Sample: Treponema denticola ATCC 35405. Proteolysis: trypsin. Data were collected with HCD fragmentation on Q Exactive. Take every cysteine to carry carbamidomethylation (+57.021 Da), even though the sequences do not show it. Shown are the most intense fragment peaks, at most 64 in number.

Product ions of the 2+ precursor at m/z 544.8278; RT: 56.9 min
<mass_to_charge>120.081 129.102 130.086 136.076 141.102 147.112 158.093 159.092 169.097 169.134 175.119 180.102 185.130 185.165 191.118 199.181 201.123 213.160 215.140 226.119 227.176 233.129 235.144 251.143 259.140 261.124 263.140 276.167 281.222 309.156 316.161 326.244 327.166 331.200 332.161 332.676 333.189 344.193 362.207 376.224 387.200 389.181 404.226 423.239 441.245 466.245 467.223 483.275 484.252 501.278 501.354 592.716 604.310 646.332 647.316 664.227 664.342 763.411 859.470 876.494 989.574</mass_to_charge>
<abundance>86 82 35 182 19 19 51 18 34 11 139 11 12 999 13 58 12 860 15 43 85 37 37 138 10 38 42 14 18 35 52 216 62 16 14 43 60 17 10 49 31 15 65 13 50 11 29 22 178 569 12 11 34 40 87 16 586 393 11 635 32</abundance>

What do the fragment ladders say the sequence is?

The precursor at m/z 544.8278, charge 2+, has a neutral mass of 1087.641 Da.

y ions, from the C-terminus, starting at water plus a proton (19.018):
y1 175.119: +156.101 = R
y2 276.167: +101.048 = T
y3 333.189: +57.022 = G
y4 404.226: +71.037 = A
y5 501.278: +97.052 = P
y6 664.342: +163.064 = Y
y7 763.411: +99.069 = V
y8 876.494: +113.083 = L/I
y9 989.574: +113.080 = L/I
From the final y ion to the full peptide (MH+): 99.07 = V

Starting from a proton (1.007), the b series reads from the N-terminus:
b2 213.160: +212.153 = possibly L/I + V
b3 326.244: +113.084 = L/I

With a calculated mass of 1087.639 Da, VILVYPAGTR is the matched peptide. The steps do not tell L from I, so the letters chosen there are not shown by the ladders.

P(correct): 99%
Peak labels:
- a2, 185.165
- b2, 213.160
- y8, 876.494
- y6, 664.342
- y5, 501.278
- y7, 763.411
- b3, 326.244
- immonium Y, 136.076
- y5-17, 484.252
- y1, 175.119
- y5^2+, 251.143
- y6-17, 647.316
- IL internal, 227.176
- y4, 404.226
- PAGT internal, 327.166
- y3, 333.189
- IL-28 internal, 199.181
- y3-17, 316.161
- y1-17, 158.093
- LVY internal, 376.224
- y6^2+, 332.676
- PAG internal, 226.119
- VY internal, 263.140
- y6-18, 646.332
- YP internal, 261.124
- YP-28 internal, 233.129
- VY-28 internal, 235.144
- PA internal, 169.097
- y9, 989.574
- y4-17, 387.200
- PA-28 internal, 141.102
- YPAG internal, 389.181
- y2, 276.167
- YPA internal, 332.161
- y8-17, 859.470
- y2-17, 259.140